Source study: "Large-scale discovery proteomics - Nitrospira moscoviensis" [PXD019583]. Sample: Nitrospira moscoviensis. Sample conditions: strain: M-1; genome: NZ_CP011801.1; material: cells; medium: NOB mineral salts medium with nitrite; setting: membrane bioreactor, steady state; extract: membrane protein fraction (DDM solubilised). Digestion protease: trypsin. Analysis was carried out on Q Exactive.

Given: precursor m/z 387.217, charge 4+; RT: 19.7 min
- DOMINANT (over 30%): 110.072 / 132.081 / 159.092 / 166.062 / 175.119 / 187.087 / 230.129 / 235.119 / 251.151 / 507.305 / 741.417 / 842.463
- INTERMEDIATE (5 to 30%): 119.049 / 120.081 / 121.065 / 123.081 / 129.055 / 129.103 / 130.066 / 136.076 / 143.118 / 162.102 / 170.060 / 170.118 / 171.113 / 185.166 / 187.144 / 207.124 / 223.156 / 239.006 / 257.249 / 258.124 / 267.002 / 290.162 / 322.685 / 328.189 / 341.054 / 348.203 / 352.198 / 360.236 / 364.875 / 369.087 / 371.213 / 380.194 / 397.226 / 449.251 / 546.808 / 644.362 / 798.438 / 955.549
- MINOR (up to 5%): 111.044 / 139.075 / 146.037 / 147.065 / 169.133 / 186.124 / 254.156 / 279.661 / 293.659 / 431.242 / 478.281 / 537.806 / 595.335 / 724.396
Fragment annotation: 110.07 [immonium H], 120.08 [immonium F], 143.12 [a2], 159.09 [immonium W], 171.11 [b2], 175.12 [y1], 186.12 [GK internal], 207.12 [PH-CO internal], 223.16 [HL-CO internal], 230.13 [AW-CO internal], 235.12 [PH internal], 251.15 [HL internal], 254.16 [y4²⁺], 258.12 [AW internal], 322.69 [y5²⁺], 348.20 [PHL internal], 352.20 [HLT internal], 360.24 [y3], 364.88 [y9³⁺], 371.21 [y6²⁺], 397.23 [y10³⁺], 449.25 [PHLT internal], 478.28 [y8²⁺], 507.31 [y4], 537.81 [y9-H2O²⁺], 546.81 [y9²⁺], 595.34 [y10²⁺], 644.36 [y5], 724.40 [y6-NH3], 741.42 [y6], 842.46 [y7], 955.55 [y8]
Top hit: VAWPHLTPHFGKR [99%]
Modified residues: none; Molecular formula: C74H108N22O15; Intensity explained: 68%; Protein: Plastocyanin-like domain-containing protein (NITMOv2_3660, A0A0K2GHG0); Location: 673-685; Protein's organism: Nitrospira moscoviensis; Precursor neutral mass: 1544.839 Da